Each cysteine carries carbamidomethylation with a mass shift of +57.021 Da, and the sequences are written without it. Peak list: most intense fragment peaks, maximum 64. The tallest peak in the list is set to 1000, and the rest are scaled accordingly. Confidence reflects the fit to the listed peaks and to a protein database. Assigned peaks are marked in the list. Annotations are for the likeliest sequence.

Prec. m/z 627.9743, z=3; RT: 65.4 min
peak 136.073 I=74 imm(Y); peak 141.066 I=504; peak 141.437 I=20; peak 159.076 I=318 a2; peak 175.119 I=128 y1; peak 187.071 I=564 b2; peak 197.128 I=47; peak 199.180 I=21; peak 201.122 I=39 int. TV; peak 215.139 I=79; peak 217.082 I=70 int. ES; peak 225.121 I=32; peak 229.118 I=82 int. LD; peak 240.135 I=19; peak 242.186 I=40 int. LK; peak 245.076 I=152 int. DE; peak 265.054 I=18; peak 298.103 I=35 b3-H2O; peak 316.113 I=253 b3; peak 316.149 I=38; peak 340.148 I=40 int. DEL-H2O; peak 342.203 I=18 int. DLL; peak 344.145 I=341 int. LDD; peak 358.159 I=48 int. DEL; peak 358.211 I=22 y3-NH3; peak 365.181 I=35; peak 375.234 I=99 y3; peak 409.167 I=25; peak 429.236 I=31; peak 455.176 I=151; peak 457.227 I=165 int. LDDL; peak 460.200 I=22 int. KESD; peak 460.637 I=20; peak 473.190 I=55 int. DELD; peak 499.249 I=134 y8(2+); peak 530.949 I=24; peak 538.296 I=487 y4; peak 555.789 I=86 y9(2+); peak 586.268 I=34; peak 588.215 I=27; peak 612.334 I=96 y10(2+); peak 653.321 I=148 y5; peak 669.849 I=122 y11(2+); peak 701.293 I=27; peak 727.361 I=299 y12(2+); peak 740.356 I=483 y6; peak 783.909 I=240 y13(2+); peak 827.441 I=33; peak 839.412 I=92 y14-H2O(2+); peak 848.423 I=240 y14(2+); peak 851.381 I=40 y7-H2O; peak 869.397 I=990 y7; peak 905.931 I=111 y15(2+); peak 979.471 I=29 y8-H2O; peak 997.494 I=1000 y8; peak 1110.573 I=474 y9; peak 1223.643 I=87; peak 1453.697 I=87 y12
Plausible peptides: {"ADELDDLLKESDYTVR": "99%"}
Mods: none
Chemical formula: C80H128N20O32
Calculated mass: 1880.9004 Da
Precursor error: +0.4 ppm
Intensity explained: 86%
Bond coverage: 14 of 15
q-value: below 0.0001
Protein's organism: Sordaria macrospora
Observed mass: 1880.901 Da

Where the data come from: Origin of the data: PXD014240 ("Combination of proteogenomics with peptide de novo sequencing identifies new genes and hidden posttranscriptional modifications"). The sample is from Sordaria macrospora. Conditions of this sample: strain: R19027 (wild type); genotype: wild type; genome: PRJNA391581; material: mycelium; time: 7 days; medium: BMM liquid medium; method: trypsin digestion, pH 8. Proteins were subjected to digestion with trypsin.